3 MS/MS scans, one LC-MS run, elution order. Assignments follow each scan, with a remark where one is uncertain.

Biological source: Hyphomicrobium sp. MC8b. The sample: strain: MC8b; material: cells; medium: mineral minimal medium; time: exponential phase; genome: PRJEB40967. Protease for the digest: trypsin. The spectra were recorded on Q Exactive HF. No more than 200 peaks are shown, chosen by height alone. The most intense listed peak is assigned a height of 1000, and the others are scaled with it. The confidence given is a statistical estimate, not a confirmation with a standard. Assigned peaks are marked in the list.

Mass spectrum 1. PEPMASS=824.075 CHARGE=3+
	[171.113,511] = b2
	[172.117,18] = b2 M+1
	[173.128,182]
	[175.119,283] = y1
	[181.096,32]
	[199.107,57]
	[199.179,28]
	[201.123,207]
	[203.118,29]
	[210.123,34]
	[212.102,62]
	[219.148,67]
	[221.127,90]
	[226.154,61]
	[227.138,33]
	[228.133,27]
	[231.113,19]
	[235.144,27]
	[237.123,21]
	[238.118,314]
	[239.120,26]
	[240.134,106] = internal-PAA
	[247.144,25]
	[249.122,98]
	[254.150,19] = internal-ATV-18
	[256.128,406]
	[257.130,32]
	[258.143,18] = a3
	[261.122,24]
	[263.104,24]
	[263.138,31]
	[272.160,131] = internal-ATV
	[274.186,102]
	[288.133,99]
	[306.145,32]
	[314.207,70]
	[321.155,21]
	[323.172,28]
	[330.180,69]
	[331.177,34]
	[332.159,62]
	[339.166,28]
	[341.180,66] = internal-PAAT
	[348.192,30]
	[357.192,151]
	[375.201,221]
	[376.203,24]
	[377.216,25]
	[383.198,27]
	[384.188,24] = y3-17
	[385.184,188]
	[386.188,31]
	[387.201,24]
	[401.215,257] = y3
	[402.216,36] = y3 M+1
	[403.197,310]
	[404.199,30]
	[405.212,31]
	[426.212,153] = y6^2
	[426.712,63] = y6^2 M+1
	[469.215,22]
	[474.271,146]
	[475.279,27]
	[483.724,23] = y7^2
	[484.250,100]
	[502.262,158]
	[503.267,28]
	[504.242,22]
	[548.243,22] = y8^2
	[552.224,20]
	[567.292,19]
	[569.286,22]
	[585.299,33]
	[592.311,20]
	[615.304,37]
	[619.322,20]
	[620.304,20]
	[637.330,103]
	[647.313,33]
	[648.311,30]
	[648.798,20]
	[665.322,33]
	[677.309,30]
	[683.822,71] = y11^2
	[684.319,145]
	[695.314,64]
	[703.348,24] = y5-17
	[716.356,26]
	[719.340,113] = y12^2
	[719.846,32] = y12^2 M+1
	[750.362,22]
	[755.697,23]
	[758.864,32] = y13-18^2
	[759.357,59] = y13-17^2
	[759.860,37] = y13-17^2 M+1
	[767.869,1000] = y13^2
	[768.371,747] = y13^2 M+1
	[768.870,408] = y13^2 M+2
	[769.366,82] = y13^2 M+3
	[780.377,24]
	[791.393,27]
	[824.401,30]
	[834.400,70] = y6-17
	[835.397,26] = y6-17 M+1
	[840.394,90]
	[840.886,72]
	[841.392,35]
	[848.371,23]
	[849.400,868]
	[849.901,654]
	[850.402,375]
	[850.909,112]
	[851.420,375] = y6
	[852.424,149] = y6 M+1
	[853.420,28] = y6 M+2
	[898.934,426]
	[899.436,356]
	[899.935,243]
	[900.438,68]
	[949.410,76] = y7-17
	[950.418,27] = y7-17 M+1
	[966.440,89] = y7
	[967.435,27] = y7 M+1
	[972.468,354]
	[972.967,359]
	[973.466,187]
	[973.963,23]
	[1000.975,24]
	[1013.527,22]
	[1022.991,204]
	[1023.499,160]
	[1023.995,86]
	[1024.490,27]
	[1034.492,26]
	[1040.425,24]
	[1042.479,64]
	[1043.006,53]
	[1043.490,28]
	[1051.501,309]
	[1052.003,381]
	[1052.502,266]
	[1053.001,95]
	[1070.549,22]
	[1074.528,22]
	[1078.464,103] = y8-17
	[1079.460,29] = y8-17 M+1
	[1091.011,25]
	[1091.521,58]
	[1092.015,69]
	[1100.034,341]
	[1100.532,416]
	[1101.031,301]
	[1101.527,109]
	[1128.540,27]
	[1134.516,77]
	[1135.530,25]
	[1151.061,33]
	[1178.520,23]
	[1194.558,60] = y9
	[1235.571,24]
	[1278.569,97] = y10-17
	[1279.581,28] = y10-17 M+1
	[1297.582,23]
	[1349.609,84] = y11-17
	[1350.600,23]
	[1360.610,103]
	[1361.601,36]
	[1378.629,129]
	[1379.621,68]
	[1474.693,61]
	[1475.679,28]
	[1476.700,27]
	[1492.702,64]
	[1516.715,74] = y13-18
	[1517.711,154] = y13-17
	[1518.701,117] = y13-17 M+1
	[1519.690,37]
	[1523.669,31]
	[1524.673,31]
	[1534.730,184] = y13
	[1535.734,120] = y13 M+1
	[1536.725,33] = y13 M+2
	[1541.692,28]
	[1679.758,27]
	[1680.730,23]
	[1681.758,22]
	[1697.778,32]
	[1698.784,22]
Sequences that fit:
- AVN[Deamidated]PGIFVHPAATVEDMYRPER, probability 0.85

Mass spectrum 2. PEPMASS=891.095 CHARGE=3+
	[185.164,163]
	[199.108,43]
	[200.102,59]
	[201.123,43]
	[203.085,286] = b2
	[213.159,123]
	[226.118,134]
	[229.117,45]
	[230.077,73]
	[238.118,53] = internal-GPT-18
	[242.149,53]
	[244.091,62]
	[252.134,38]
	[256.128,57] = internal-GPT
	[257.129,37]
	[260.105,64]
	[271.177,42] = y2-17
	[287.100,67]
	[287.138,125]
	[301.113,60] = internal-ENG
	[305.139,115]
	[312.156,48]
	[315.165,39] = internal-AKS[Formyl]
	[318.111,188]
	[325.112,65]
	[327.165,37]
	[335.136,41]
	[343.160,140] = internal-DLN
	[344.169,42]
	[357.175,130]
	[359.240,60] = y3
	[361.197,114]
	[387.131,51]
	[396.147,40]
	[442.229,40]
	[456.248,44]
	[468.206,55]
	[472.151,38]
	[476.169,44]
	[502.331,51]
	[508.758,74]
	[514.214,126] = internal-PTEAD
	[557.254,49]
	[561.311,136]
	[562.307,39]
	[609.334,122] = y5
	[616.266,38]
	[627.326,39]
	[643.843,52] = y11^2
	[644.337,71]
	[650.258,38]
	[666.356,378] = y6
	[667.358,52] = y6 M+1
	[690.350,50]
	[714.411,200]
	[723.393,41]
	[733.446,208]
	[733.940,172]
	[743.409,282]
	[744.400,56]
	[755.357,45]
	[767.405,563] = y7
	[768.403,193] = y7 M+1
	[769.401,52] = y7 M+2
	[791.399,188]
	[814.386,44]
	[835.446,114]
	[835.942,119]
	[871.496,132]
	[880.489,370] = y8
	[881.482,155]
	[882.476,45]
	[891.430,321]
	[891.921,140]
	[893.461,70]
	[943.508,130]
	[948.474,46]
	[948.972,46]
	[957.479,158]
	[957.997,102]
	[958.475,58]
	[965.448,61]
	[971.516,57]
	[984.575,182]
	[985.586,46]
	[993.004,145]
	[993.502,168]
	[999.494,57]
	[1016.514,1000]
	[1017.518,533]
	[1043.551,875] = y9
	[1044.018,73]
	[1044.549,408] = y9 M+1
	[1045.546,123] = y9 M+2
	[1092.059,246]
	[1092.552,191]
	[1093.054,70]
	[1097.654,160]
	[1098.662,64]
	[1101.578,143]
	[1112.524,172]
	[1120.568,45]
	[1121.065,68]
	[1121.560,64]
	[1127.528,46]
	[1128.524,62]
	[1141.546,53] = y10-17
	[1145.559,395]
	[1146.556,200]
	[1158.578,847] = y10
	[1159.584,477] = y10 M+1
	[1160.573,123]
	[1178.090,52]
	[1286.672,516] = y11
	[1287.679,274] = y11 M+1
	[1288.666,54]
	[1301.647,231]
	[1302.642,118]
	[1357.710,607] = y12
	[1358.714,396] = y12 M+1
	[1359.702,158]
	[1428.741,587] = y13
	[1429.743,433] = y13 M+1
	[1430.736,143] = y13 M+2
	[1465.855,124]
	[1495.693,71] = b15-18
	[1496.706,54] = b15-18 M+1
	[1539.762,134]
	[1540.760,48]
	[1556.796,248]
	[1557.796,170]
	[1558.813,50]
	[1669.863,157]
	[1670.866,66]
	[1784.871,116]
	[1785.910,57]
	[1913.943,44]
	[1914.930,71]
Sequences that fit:
- MAENGPTEADLNAAKS[Formyl]YLTGSYALR, probability 0.40

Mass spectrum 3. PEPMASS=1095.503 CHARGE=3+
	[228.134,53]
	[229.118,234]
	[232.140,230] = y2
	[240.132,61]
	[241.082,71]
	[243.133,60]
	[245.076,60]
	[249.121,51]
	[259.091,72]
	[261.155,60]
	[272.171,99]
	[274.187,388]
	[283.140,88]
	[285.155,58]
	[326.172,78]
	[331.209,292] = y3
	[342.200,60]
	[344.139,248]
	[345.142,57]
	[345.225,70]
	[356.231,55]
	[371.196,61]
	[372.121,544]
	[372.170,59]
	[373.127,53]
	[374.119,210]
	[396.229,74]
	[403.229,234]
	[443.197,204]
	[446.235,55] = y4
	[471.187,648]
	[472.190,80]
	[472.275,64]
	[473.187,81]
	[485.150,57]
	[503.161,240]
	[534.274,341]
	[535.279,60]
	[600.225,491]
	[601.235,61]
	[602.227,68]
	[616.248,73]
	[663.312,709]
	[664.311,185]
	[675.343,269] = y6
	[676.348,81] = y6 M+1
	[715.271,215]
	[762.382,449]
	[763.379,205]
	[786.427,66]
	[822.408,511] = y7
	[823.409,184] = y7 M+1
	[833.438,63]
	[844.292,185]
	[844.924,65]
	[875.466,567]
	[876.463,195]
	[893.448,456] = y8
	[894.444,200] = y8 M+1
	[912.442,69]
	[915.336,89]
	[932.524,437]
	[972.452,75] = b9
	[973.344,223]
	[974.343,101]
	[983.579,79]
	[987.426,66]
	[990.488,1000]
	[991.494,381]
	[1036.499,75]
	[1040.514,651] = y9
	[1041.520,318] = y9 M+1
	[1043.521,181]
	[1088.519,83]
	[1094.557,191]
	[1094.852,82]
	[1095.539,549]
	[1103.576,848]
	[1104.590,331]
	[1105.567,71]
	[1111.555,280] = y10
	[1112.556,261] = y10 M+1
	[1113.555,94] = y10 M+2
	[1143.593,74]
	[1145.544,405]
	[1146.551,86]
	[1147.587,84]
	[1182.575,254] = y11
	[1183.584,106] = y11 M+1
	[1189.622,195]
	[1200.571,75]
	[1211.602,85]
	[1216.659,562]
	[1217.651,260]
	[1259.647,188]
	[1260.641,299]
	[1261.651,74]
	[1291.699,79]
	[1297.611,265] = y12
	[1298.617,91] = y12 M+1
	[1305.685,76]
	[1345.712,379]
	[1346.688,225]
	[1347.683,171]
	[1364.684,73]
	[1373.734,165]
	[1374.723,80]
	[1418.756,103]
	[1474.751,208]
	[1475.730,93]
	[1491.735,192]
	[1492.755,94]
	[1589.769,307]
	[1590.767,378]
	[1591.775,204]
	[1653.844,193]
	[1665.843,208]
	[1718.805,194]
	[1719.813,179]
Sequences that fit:
- GVGGIFYDYLTPSDAEGGWDAAFAFTQDVGR at M+2, probability 0.90